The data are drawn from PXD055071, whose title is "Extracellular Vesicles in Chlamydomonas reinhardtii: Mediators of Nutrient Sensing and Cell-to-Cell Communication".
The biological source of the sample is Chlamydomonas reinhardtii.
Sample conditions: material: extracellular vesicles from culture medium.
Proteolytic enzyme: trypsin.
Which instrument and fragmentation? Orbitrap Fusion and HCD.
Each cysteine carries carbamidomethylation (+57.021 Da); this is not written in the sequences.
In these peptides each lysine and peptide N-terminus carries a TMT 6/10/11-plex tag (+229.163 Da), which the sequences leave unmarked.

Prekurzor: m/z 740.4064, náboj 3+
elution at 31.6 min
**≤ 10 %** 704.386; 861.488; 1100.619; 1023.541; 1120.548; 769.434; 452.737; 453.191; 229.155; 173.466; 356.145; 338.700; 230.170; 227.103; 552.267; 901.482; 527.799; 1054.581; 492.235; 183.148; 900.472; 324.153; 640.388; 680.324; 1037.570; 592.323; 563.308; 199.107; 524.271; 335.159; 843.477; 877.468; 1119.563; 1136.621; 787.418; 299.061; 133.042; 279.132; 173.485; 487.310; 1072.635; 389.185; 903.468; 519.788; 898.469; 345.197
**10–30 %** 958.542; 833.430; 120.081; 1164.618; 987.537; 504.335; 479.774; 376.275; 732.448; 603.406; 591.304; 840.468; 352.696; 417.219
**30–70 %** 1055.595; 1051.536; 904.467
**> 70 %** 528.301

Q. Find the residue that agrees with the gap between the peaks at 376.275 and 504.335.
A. The interval measures 128.060 and matches glutamine (Q), residue mass 128.059.

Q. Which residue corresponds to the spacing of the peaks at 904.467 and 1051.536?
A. Taking the difference yields 147.069, in agreement with phenylalanine (F), residue mass 147.068.

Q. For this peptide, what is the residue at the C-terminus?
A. Residue: lysine (K).

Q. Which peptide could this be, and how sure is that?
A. DM(+15.99)VIEAFIPPEEVQK, 99%

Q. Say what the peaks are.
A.
528.301,y7 2+
1055.595,y7
1051.536,b7
904.467,b6
958.542,y6
833.430,b5
120.081,immonium F
1164.618,b8
987.537,b7-CH4SO
504.335,y2
479.774,y6 2+
376.275,y1
732.448,y4
603.406,y3
591.304,b3
840.468,b6-CH4SO
704.386,b4
861.488,y5
1100.619,b8-CH4SO
1023.541,a7
769.434,b5-CH4SO
356.145,internal PEE
230.170,intact tag
227.103,internal PE
552.267,internal PPEEV
492.235,b2
324.153,internal PPE
640.388,b4-CH4SO
680.324,internal PPEEVQ
563.308,a3
199.107,internal PE-CO
843.477,y5-H2O
1136.621,a8
487.310,y2-NH3
519.788,y7-NH3 2+
345.197,b1

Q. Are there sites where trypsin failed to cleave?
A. Zero missed sites.